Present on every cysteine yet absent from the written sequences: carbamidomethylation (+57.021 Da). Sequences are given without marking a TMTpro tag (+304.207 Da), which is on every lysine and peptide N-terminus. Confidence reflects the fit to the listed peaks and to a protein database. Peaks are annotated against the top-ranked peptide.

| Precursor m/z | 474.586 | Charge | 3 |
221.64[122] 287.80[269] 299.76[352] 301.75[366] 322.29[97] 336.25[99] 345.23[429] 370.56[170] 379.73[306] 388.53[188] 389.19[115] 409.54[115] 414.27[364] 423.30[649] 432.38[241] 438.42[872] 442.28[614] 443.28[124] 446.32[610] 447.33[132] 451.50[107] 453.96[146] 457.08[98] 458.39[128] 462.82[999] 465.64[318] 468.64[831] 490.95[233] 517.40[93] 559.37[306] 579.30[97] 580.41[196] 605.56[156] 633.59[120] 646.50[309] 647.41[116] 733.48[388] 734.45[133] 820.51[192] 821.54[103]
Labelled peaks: 221.64 is b1(2+), 301.75 is b2(2+), 345.23 is b3(2+), 389.19 is y3 or b4(2+), 414.27 is a1, 423.30 is b5-18(2+), 432.38 is b5(2+), 442.28 is b1, 443.28 is b1 iso1, 446.32 is y4, 447.33 is y4 iso1, 468.64 is prec-18(3+), 490.95 is y9(2+), 517.40 is b7(2+), 559.37 is y5, 646.50 is y6, 647.41 is y6 iso1, 733.48 is y7, 734.45 is y7 iso1, 820.51 is y8, 821.54 is y8 iso1
Peptide: HCSSSIGTIR (almost certain, 99%)
Modified residues: only the fixed ones
Elemental formula: C52[13C]7H101N17[15N]2O19S
Bond coverage: 7 of 9
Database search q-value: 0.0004
Protein's organism: Homo sapiens
Measured neutral mass: 1420.736 Da
Residues whose order the peaks leave open: T8-R10

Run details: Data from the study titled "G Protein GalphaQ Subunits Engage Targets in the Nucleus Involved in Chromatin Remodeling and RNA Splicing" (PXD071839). The sample derives from Homo sapiens. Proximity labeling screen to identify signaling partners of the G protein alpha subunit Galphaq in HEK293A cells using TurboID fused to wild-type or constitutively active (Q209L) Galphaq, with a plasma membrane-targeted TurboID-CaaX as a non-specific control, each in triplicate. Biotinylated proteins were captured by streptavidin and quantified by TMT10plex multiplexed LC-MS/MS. Conditions of this sample: strain: HEK293A; material: cells; extract: streptavidin pulldown of biotinylated proteins; multiplexed conditions: Galphaq(Q209L)-TurboID, Galphaq(wild type)-TurboID, TurboID-CaaX control. Enzyme: trypsin. Run on Orbitrap Fusion, fragmented with CID. Low-resolution MS/MS; allow 0.5 m/z on fragment masses.